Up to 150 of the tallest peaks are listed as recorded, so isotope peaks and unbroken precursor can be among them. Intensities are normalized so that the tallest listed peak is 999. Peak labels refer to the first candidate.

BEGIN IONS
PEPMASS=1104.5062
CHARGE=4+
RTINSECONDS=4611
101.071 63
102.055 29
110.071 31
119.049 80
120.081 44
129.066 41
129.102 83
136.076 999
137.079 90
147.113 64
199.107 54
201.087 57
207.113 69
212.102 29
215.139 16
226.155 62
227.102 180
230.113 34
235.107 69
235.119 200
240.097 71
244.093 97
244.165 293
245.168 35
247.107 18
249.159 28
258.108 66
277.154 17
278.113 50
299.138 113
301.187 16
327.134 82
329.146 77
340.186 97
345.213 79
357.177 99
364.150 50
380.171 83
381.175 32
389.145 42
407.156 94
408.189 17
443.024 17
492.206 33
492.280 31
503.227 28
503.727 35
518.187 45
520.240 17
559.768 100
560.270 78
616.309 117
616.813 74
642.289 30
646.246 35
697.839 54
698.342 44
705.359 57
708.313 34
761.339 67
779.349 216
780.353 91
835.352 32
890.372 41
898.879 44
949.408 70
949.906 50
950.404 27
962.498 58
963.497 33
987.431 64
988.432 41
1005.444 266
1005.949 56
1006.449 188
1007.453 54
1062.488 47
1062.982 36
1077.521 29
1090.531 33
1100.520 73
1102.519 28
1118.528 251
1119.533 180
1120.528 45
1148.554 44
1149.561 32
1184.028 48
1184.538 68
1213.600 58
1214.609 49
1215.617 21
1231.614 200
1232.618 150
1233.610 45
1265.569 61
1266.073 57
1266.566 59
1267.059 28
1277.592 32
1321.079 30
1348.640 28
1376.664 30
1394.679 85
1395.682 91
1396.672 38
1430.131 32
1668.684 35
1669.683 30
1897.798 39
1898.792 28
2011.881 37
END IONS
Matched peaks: 147.113: y1 +K, 244.165: y2 +P, 345.213: y3 +T, 705.359: y6 +SC[Carbamidomethyl]L, 962.498: y8 +KE, 1077.521: y9 +D, 1148.554: y10 +A, 1277.592: y11 +E, 1348.640: y12 +A, 1668.684: y14 +C[Carbamidomethyl]C[Carbamidomethyl], 898.879: y15++ +Q, 1897.798: y16 +T, 949.408: y16++, 1062.488: y18++ +IL, 1184.028: y20++ +NE, 1265.569: y21++ +Y, 235.119: b2 +HP, 708.313: b5 +YFY, 779.349: b6 +A, 1005.444: b8 +PE, 503.227: b8++, 1118.528: b9 +L, 559.768: b9++, 1231.614: b10 +L, 616.309: b10++, 1394.679: b11 +Y, 697.839: b11++, 129.102: y1-H2O, 226.155: y2-H2O, 890.372: y15-NH3++, 1321.079: y22-NH3++, 380.171: b3-H2O, 761.339: b6-H2O, 987.431: b8-H2O, 1100.520: b9-H2O, 1213.600: b10-H2O, 1376.664: b11-H2O, 1090.531: a9, 199.107: int TP, 201.087: int AE, 207.113: int YA-CO, 212.102: int TQ-H2O, 215.139: int LT, 227.102: int PE, 230.113: int TQ, 235.107: int YA, 240.097: int EQ-H2O, 244.093: int NE, 249.159: int LY-CO, 258.108: int EQ, 277.154: int LY, 278.113: int YN, 299.138: int YY-CO, 327.134: int YY, 329.146: int AEQ, 340.186: int PEL, 357.177: int NEI, 364.150: int YAE, 389.145: int YNE-H2O, 407.156: int YNE, 408.189: int PYF, 492.206: int YAEQ, 520.240: int YNEI, 642.289: int PYFYA, 101.071: immonium Q, 102.055: immonium E, 110.071: immonium H, 120.081: immonium F, 136.076: immonium Y, 137.079: immonium Y M+1, 245.168: y2 M+1, 381.175: b3-H2O M+1, 503.727: b8++ M+1, 560.270: b9++ M+1, 616.813: b10++ M+1, 698.342: b11++ M+1, 780.353: b6 M+1, 949.906: y16++ M+1, 950.404: y16++ M+2, 963.497: y8 M+1, 988.432: b8-H2O M+1, 1006.449: b8 M+1, 1007.453: b8 M+2, 1062.982: y18++ M+1, 1119.533: b9 M+1, 1120.528: b9 M+2, 1149.561: y10 M+1, 1184.538: y20++ M+1, 1214.609: b10-H2O M+1, 1215.617: b10-H2O M+2, 1232.618: b10 M+1, 1266.073: y21++ M+1, 1266.566: y21++ M+2, 1267.059: y21++ M+3, 1395.682: b11 M+1, 1669.683: y14 M+1, 1898.792: y16 M+1
Possible peptides:
  HPYFYAPELLYYAEQYNEILTQC[Carbamidomethyl]C[Carbamidomethyl]AEADKESC[Carbamidomethyl]LTPK: confident
Elemental formula: C198H288N46O63S3 | Precursor error: +1.1 ppm | Matched intensity: 93% | Bonds covered: 22 of 35 | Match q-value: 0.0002 | From protein: Albumin (Alb, P07724) | Residues: 170-205 | Precursor neutral mass: 4413.996 Da

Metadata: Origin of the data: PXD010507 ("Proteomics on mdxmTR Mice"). Sample organism: Mus musculus. Experimental condition: strain: mdxmTR; material: skeletal muscle. The proteins had been digested by trypsin. The mass spectrometer used for acquisition was Q Exactive.